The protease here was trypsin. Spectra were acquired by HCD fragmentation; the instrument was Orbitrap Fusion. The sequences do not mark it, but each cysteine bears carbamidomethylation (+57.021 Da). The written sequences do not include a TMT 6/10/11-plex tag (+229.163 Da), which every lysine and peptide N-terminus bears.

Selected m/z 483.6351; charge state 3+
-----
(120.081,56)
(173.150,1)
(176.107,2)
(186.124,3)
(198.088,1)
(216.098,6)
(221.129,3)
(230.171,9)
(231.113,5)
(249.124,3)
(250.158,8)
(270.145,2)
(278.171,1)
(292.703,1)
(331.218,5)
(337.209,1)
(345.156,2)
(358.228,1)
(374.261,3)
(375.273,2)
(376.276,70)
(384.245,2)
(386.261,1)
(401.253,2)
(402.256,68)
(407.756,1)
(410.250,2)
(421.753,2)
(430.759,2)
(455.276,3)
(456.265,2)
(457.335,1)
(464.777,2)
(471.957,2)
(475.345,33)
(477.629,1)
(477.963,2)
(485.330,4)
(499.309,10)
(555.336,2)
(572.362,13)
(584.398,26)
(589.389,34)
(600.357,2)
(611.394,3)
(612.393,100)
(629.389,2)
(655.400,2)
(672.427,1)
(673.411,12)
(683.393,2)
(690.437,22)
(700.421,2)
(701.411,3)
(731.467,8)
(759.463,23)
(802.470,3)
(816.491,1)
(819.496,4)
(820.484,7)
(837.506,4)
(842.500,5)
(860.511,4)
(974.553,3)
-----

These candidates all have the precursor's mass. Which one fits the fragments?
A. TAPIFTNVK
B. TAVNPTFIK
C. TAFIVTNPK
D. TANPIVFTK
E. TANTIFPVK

A fits best.

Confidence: very high
Matched peaks: 120.081 -> F immonium; 198.088 -> TN-H2O internal; 216.098 -> TN internal; 221.129 -> FT-CO internal; 230.171 -> tag ion; 231.113 -> FT-H2O internal; 249.124 -> FT internal; 331.218 -> b1; 337.209 -> y4-NH3²⁺; 374.261 -> a2; 376.276 -> y1; 384.245 -> b2-H2O; 402.256 -> b2; 410.250 -> y5-H2O²⁺; 457.335 -> y2-H2O; 475.345 -> y2; 477.629 -> p-H2O³⁺; 477.963 -> p-NH3³⁺; 499.309 -> b3; 572.362 -> y3-NH3; 584.398 -> a4; 589.389 -> y3; 612.393 -> b4; 672.427 -> y4-H2O; 673.411 -> y4-NH3; 690.437 -> y4; 731.467 -> a5; 759.463 -> b5; 819.496 -> y5-H2O; 820.484 -> y5-NH3; 837.506 -> y5; 842.500 -> b6-H2O; 860.511 -> b6; 974.553 -> b7